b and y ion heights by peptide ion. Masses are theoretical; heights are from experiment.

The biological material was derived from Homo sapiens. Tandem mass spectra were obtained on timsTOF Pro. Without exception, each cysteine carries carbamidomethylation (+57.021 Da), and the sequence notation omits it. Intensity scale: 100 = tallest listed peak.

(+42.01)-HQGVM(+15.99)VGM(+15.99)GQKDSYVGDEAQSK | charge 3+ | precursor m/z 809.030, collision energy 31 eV
	562.283 , 38 <y5>
	614.284 , 42 <b11^2+>
	671.798 , 74 <b12^2+>
	715.314 , 71 <b13^2+>
	734.332 , 90 <y7>
	796.845 , 100 <b14^2+>
	833.400 , 38 <y8>
	846.379 , 53 <b15^2+>
	996.463 , 20 <y9>
	1083.495 , 33 <y10>
	1198.522 , 27 <y11>

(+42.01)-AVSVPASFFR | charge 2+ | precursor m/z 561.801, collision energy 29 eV
	300.155 , 18 <b3>
	399.224 , 27 <b4>
	627.325 , 15 <y5>
	724.378 , 100 <y6>
	823.446 , 26 <y7>
	948.483 , 30 <b9>

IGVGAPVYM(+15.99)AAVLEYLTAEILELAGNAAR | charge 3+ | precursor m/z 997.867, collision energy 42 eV
	246.156 , 25 <y2>
	317.193 , 18 <y3>
	398.240 , 33 <b5>
	431.236 , 20 <y4>
	457.756 , 30 <y9^2+>
	488.258 , 100 <y5>
	495.293 , 15 <b6>
	514.298 , 25 <y10^2+>
	559.295 , 44 <y6>
	578.820 , 23 <y11^2+>
	594.361 , 12 <b7>
	672.379 , 84 <y7>
	757.424 , 20 <b8>
	801.421 , 34 <y8>
	904.460 , 14 <b9>
	914.505 , 43 <y9>
	975.497 , 17 <b10>
	1027.589 , 30 <y10>
	1046.534 , 9 <b11>
	1145.602 , 30 <b12>
	1156.632 , 25 <y11>
	1227.669 , 19 <y12>
	1258.686 , 13 <b13>
	1328.717 , 10 <y13>
	1333.199 , 23 <y25^2+>
	1387.729 , 16 <b14>
	1441.801 , 15 <y14>
	1550.792 , 7 <b15>

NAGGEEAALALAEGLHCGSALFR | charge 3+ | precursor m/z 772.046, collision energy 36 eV
	300.130 , 34 <b4>
	429.173 , 46 <b5>
	435.271 , 27 <y3>
	474.229 , 16 <y8^2+>
	558.215 , 38 <b6>
	559.282 , 30 <y10^2+>
	593.341 , 12 <y5>
	623.803 , 32 <y11^2+>
	650.362 , 22 <y6>
	659.322 , 42 <y12^2+>
	700.290 , 14 <b8>
	715.864 , 60 <y13^2+>
	751.383 , 30 <y14^2+>
	807.925 , 34 <y15^2+>
	810.393 , 14 <y7>
	813.374 , 20 <b9>
	843.443 , 35 <y16^2+>
	878.962 , 28 <y17^2+>
	884.411 , 24 <b10>
	943.483 , 100 <y18^2+>
	947.452 , 18 <y8>
	1008.004 , 40 <y19^2+>
	1036.515 , 27 <y20^2+>
	1060.536 , 19 <y9>
	1065.026 , 11 <y21^2+>
	1246.600 , 6 <y11>
	1317.637 , 12 <y12>